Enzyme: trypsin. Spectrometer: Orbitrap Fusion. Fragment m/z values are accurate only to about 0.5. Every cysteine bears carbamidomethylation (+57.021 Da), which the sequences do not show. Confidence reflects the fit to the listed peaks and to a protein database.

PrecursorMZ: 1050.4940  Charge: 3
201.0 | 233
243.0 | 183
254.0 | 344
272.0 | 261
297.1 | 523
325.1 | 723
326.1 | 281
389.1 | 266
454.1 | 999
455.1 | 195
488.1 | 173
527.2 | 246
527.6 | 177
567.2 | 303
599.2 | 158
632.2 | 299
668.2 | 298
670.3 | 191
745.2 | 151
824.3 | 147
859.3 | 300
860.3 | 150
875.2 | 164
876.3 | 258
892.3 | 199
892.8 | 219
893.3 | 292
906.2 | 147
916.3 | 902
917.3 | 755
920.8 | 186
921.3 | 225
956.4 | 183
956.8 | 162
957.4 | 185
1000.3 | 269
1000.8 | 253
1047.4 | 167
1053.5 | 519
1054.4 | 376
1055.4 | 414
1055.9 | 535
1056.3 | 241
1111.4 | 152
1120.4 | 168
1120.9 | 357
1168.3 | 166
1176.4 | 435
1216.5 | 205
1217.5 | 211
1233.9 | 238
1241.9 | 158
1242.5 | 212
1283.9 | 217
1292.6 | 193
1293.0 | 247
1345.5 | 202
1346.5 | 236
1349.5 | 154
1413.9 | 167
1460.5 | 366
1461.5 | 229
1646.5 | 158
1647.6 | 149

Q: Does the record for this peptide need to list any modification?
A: Yes; cyclisation to pyroglutamate on the N-terminus.

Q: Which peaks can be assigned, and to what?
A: 632.2 is y5 | 859.3 is y7 +NL | 916.3 is y8 +G | 1053.5 is y9 +H | 527.2 is y9(2+) | 1216.5 is y10 +Y | 1345.5 is y11 +E | 1460.5 is y12 +D | 824.3 is y14(2+) +SV | 892.8 is y15(2+) +H | 921.3 is y16(2+) +G | 956.4 is y17(2+) +A | 1000.3 is y18(2+) +S | 1120.9 is y20(2+) +LQ | 1241.9 is y22(2+) +NQ | 254.0 is b3 +[Gln->pyro-Glu]-QAA | 325.1 is b4 +A | 454.1 is b5 +E | 567.2 is b6 +L | 668.2 is b7 +T | 1111.4 is y20-18(2+) | 893.3 is b9-17 | 1349.5 is b14-17 | 297.1 is a4 | 1292.6 is b13-17 or y23(2+) | 455.1 is b5 isotope | 860.3 is y7 isotope | 1054.4 is y9 isotope | 1461.5 is y12 isotope

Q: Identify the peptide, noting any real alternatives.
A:
1. [Gln->pyro-Glu]-QAAAELTNQLQSAGHSVDEYHGNLNQSQR - 0.99